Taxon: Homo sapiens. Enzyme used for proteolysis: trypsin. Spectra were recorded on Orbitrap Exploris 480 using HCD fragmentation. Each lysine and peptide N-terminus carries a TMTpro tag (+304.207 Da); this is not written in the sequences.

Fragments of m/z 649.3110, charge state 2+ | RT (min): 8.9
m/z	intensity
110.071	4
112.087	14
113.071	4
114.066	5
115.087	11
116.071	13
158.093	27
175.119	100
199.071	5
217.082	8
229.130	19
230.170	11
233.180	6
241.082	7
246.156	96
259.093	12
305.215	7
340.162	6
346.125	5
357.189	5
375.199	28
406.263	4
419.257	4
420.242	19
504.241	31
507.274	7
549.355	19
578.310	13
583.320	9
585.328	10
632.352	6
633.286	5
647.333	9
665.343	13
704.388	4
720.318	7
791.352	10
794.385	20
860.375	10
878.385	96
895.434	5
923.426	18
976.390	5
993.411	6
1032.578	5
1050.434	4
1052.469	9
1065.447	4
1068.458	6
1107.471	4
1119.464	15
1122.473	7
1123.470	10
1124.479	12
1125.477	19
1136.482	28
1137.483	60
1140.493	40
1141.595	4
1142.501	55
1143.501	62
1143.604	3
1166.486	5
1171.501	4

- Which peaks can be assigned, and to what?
  175.12: y1 +R, 246.16: y2 +A, 375.20: y3 +E, 504.24: y4 +E, 633.29: y5 +E, 720.32: y6 +S, 791.35: y7 +A, 878.39: y8 +S, 420.24: b1 +D, 507.27: b2 +S, 578.31: b3 +A, 665.34: b4 +S, 794.39: b5 +E, 923.43: b6 +E, 1052.47: b7 +E, 158.09: y1-NH3, 229.13: y2-NH3, 357.19: y3-H2O, 860.38: y8-H2O, 647.33: b4-H2O, 895.43: a6, 199.07: internal-SE-H2O, 217.08: internal-SE, 241.08: internal-EE-H2O, 259.09: internal-EE, 346.13: internal-SEE, 112.09: imm(R-NH3), 305.22: intact tag

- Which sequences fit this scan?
  DSASEEEAR, probability 0.99

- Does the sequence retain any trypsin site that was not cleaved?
  There are none.